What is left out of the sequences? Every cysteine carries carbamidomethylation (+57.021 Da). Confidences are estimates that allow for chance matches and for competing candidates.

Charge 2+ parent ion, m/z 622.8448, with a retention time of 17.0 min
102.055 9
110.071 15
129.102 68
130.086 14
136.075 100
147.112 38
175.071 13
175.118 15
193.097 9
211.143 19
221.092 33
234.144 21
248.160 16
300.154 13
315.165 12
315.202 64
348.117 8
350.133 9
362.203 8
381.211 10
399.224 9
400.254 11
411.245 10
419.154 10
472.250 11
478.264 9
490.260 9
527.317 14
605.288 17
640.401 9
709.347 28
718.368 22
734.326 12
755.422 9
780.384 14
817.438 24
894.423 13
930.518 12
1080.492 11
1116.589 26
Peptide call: KGEIVIDQNTK 0.99
Mods: none
Formula: C53H93N15O19
Calculated monoisotopic mass: 1243.6772 Da
Precursor error: -1.7 ppm
Explained intensity: 44%
Bonds covered: 9 of 10
Source protein: Switch-associated protein 70-like (LOC116303334, A0A6P8IQN5)
Observed mass: 1243.675 Da
Order taken from the database: G2-E3
Fragment matches: y1-H2O at 129.102 | y1 at 147.112 | y10 at 1116.589 | y7 at 817.438 | y6 at 718.368 | y5 at 605.288 | y2 at 248.160 | y1-NH3 at 130.086 | b5 at 527.317 | internal GEI at 300.154 | y8 at 930.518 | b3 at 315.165 | y4-H2O at 472.250 | E immonium at 102.055 | y4 at 490.260 | b6 at 640.401 | b7 at 755.422 | internal GEIV at 399.224 | y3 at 362.203

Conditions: This one is from Actinia fragacea. The sample: material: nematocysts; extract: SDT buffer protein extract, trypsin digest. The protein sample was treated with trypsin for digestion. Tandem mass spectra were obtained on Q Exactive HF.